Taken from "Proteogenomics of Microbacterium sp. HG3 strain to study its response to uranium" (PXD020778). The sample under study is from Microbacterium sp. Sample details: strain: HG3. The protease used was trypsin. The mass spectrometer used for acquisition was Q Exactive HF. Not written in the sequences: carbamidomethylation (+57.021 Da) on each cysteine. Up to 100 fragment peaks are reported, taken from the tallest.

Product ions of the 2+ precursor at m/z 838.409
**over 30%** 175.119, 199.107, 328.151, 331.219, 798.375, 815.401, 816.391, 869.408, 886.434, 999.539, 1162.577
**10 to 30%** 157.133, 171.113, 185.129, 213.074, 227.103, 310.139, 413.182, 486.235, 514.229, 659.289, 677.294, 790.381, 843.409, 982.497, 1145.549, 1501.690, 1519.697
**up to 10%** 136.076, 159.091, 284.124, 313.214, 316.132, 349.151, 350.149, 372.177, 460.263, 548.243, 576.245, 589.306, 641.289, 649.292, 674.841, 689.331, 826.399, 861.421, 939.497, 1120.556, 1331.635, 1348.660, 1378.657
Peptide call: TPEWYLAPEEERR
Assignment confidence: confident, 99%
Molecular formula: C75H110N20O24
Intensity explained: 86%
Order not fixed by the main ion series: T1-P2, P8-E9
Peak labels: [(175.119, "y1"), (331.219, "y2"), (460.263, "y3"), (589.306, "y4"), (815.401, "y6"), (886.434, "y7"), (999.539, "y8"), (1162.577, "y9"), (1348.660, "y10"), (674.841, "y10++"), (199.107, "b2"), (328.151, "b3"), (514.229, "b4"), (677.294, "b5"), (790.381, "b6"), (861.421, "b7"), (1501.690, "b12"), (798.375, "y6-NH3"), (869.408, "y7-NH3"), (982.497, "y8-NH3"), (1145.549, "y9-NH3"), (1331.635, "y10-NH3"), (310.139, "b3-H2O"), (659.289, "b5-H2O"), (843.409, "b7-H2O"), (171.113, "a2"), (486.235, "a4"), (157.133, "internal LA-CO"), (185.129, "internal LA"), (227.103, "internal PE"), (316.132, "internal EW"), (350.149, "internal WY"), (413.182, "internal PEW"), (576.245, "internal PEWY"), (641.289, "internal PEEER"), (689.331, "internal PEWYL"), (136.076, "immonium Y"), (159.091, "immonium W")]